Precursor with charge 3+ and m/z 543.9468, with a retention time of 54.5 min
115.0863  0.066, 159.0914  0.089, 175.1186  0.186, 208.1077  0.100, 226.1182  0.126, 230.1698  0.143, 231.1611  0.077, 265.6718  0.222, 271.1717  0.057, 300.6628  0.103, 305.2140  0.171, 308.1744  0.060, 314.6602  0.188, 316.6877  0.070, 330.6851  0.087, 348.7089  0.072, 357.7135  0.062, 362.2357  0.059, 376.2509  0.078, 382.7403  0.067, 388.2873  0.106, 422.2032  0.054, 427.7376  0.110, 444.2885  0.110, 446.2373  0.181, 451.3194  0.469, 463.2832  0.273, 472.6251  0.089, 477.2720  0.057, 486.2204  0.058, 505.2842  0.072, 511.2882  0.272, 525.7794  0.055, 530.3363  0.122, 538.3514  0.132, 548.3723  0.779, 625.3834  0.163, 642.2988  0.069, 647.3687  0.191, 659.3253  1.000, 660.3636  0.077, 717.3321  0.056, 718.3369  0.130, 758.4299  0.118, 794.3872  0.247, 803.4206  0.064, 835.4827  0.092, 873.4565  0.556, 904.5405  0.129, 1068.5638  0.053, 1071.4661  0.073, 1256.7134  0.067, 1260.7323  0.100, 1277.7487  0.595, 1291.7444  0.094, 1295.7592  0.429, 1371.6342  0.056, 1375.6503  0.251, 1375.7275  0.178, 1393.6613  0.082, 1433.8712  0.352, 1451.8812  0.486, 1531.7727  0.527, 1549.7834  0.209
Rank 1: [+304.2071]-RS[+79.9663]PS[+79.9663]LSSK[+304.2071] (probable) / [+304.2071]-RS[+79.9663]PSLS[+79.9663]SK[+304.2071] (outside chance)
The doubt is over which residue is modified.
Molecular formula: C51[13C]14H116N14[15N]4O25P2
Theoretical neutral mass: 1628.8185 Da
Mass error: +0.0 ppm
Bonds covered: 5 of 7
Explained peaks under the best match:
m/z 451.3194: y1
m/z 511.2882: prec-H3PO4^3
m/z 794.3872: b4-H3PO4
m/z 265.6718: b2-H3PO4^2
m/z 314.6602: b2^2
m/z 305.2140: whole tag
m/z 625.3834: y3
m/z 538.3514: y2
m/z 904.5405: y6-H3PO4
m/z 530.3363: b2-H3PO4
m/z 231.1611: b1^2

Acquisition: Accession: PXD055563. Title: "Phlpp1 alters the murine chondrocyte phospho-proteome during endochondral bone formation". The biological source of the sample is Mus musculus. The proteins were cleaved with trypsin. The experiment used Orbitrap Fusion Lumos as its mass spectrometer.